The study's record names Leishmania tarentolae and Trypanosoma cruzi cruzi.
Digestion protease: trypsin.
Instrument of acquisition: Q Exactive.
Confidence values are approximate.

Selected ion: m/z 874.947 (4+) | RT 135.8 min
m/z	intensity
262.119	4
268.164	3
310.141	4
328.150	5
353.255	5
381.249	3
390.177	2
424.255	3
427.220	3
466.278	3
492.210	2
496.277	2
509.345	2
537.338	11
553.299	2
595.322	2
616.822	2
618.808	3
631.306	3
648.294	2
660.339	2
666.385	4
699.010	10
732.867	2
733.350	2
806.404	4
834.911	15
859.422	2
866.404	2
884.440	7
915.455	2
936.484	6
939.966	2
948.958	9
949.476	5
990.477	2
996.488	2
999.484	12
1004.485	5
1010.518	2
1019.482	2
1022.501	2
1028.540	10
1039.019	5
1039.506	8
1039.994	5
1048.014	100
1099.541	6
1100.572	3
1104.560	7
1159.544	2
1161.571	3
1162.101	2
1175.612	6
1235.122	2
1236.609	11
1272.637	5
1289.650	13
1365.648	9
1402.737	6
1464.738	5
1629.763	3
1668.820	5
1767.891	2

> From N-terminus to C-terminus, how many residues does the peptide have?
Number of residues: 30.

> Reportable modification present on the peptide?
Negative.

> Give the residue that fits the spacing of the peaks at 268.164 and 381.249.
Between the peaks lies a gap of 113.085, matching leucine or isoleucine (L/I), for which the residue mass is 113.084.

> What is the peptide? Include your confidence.
1. IGPIGVESFQFNIPTEVGFVEHYNNLEYKR, probability 99%

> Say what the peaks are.
- 262.12: int. FN
- 268.16: b3+
- 310.14: int. PTE-H2O
- 328.15: int. PTE
- 353.26: a4+
- 381.25: b4+
- 390.18: int. QFN
- 427.22: int. PTEV
- 466.28: y3+
- 492.21: int. ESFQ
- 496.28: int. PIGVE
- 509.35: a6+
- 537.34: b6+
- 595.32: y4+
- 618.81: y9++
- 631.31: int. PTEVGF
- 666.39: b7+
- 699.01: y17+++
- 732.87: y11++
- 806.40: y12++
- 834.91: y13++
- 884.44: y14++
- 915.46: y22+++
- 936.48: y7+
- 939.97: y15-H2O++
- 948.96: y15++
- 990.48: y16-H2O++
- 999.48: y16++
- 1010.52: b10-H2O+
- 1028.54: b10+
- 1039.02: y17-H2O++
- 1039.51: y26+++
- 1048.01: y17++
- 1099.54: y8+
- 1104.56: y18++
- 1161.57: y19++
- 1175.61: b11+
- 1235.12: y20++
- 1236.61: y9+
- 1272.64: b12-NH3+
- 1289.65: b12+
- 1365.65: y10+
- 1402.74: b13+
- 1464.74: y11+
- 1668.82: y13+
- 1767.89: y14+

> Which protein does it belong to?
Uncharacterized protein (ECC02_003637, A0A7J6YBB4, Trypanosoma cruzi), residues 658 to 687 (other genes whose proteins hold it: 1).

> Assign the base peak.
The ion y17++ accounts for m/z 1048.014: the last 17 residues (PTEVGFVEHYNNLEYKR), charge 2+.